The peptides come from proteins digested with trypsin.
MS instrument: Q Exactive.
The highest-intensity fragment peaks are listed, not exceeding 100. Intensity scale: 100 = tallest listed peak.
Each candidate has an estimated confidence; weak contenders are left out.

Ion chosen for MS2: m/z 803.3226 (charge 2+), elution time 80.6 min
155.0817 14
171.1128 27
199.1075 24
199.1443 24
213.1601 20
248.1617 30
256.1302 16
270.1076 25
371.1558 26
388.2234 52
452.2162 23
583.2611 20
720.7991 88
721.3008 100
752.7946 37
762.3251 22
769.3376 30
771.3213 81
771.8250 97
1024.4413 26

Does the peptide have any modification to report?
Yes. Present: oxidation on M5 and oxidation on M12.

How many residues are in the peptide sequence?
Number of residues: 14.

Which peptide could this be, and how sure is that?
{"TPGDM(ox)GFDWMGM(ox)TK": "fairly confident", "TPGDM(ox)GFDWM(ox)GMTK": "doubtful"}

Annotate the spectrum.
171.1128 a2+, 199.1075 b2+, 248.1617 y2+, 256.1302 b3+, 270.1076 int PGD, 371.1558 b4+, 452.2162 y4+, 583.2611 y5+, 720.7991 y13-CH4SO++, 721.3008 y13-CH4SO++ M+1, 752.7946 y13++, 769.3376 y6+, 771.3213 prec-CH4SO++, 771.8250 prec-CH4SO++ M+1

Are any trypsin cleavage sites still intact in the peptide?
None.

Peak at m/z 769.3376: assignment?
The peak at m/z 769.3376 is the ion y6+, which here means the last 6 residues (WMGMTK), charge 1+.